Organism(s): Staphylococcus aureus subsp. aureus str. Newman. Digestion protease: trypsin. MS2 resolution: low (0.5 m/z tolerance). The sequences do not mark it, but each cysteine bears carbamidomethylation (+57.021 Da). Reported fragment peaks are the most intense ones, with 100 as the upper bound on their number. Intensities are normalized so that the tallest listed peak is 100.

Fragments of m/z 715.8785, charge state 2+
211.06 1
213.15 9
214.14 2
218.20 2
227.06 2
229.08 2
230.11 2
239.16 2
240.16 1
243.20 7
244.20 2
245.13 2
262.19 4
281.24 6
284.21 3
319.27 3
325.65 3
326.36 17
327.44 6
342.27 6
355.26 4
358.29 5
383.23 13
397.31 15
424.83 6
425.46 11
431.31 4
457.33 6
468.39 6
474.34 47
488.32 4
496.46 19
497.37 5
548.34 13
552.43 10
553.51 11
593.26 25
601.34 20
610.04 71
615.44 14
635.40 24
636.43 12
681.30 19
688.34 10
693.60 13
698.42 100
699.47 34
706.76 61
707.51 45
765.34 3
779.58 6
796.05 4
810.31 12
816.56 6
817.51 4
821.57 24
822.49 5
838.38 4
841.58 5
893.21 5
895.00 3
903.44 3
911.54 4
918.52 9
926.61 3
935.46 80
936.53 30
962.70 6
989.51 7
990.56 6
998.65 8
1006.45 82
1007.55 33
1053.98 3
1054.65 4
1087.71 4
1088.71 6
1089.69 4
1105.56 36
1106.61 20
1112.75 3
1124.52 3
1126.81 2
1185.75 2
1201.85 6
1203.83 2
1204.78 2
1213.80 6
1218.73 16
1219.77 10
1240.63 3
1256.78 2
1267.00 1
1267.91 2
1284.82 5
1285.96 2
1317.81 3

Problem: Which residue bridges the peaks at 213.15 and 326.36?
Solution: The step is 113.21; leucine or isoleucine (L/I) has residue mass 113.08 and matches it.

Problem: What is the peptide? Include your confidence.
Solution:
  LVIVANDASDNTAK (very strong)

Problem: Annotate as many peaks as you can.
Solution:
213.15 → b2
218.20 → y2
319.27 → y3
326.36 → b3
397.31 → a4
425.46 → b4
496.46 → b5
497.37 → b5 iso1
548.34 → y5
553.51 → y11^2
610.04 → y12^2
635.40 → y6
636.43 → y6 iso1
688.34 → y7-H2O
706.76 → parent-H2O^2
779.58 → b8-NH3
821.57 → y8
822.49 → y8 iso1
918.52 → y9-NH3
935.46 → y9
936.53 → y9 iso1
989.51 → y10-NH3
998.65 → b10
1006.45 → y10
1007.55 → y10 iso1
1105.56 → y11
1106.61 → y11 iso1
1112.75 → b11
1213.80 → b12
1218.73 → y12
1219.77 → y12 iso1
1256.78 → a13
1284.82 → b13
1285.96 → b13 iso1
1317.81 → y13

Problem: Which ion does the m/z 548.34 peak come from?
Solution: m/z: 548.34 | Ion: y5 | Description: the last 5 residues (DNTAK), charge 1+

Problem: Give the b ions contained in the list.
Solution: b2, b3, b4, b5, b10, b11, b12 and b13.

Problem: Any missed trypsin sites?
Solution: No missed sites.